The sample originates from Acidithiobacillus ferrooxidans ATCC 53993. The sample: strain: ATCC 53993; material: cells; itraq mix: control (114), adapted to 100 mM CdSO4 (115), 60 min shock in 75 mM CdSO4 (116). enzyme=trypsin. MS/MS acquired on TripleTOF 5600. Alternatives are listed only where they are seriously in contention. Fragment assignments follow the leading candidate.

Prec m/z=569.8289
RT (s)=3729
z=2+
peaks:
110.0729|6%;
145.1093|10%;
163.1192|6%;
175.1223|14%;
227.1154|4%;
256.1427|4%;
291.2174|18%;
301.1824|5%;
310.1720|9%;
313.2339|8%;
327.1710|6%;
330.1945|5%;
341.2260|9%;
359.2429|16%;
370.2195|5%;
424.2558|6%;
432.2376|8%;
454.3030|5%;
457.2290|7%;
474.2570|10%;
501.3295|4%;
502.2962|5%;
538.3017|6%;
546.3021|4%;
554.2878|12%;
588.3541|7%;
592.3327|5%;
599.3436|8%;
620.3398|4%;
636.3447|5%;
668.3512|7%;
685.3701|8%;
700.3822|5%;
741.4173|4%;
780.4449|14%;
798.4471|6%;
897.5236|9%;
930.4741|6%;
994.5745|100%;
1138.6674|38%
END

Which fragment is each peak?
  175.1223 y1 +R
  359.2429 y3 +IA
  685.3701 y6 +NPD
  798.4471 y7 +L
  897.5236 y8 +V
  780.4449 b6
  145.1093 cleaved tag

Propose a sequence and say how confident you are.
[iTRAQ4plex]-PVLNPDIAR
Chance of being right: 99%

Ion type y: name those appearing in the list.
y1, y3, y6, y7 and y8.

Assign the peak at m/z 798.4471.
The m/z 798.4471 peak is y7, meaning the last 7 residues (LNPDIAR), charge 1+.